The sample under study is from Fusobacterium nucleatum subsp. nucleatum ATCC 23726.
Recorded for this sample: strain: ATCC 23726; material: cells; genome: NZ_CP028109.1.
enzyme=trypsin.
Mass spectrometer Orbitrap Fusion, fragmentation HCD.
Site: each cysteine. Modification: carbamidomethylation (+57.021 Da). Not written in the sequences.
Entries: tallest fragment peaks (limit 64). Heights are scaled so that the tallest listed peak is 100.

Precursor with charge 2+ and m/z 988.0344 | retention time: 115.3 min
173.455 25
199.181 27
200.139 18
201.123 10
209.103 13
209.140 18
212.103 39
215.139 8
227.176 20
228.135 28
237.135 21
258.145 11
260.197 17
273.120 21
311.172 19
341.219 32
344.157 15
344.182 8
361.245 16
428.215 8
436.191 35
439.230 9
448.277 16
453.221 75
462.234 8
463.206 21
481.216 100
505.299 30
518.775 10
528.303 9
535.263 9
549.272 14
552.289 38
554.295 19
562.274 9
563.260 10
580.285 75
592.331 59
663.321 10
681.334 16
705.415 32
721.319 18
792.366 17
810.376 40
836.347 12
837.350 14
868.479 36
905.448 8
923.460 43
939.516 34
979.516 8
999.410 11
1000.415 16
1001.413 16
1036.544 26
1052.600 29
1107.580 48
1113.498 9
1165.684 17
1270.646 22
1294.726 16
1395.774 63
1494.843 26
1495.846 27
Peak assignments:
481.22: b5
453.22: a5
580.29: b6
1395.77: y13
592.33: y6
1107.58: b11
923.46: b9
810.38: b8
552.29: a6
868.48: y8
939.52: y9
705.42: y7
505.30: y5
1052.60: y10
1495.85: y14 M+1
199.18: int IL-CO
1036.54: b10
1494.84: y14
1270.65: b12
237.14: int HV
463.21: b5-H2O
273.12: b3
227.18: int IL
554.30: b11 2+
209.14: int HV-CO
260.20: y2
1165.68: y11
792.37: b8-H2O
681.33: b7
448.28: y4
361.25: y3
1294.73: y12
344.16: b4
209.10: int AH
258.15: int LSG
518.78: b10 2+
563.26: b6-NH3
201.12: int VT
663.32: b7-H2O
562.27: b6-H2O
215.14: int TL
979.52: prec-NH3 2+
905.45: b9-H2O
344.18: int TEI
462.23: b9 2+
Leading candidate: TGNAHVTEILAYLSGSTLK
Estimated confidence: good
Chemical formula: C87H143N23O29
Precursor error: +6.1 ppm
Cleavages seen: 15 of 18
Protein: Ribosome hibernation promoting factor (raiA, D5RD85)
Organism: Fusobacterium nucleatum
Measured neutral mass: 1974.054 Da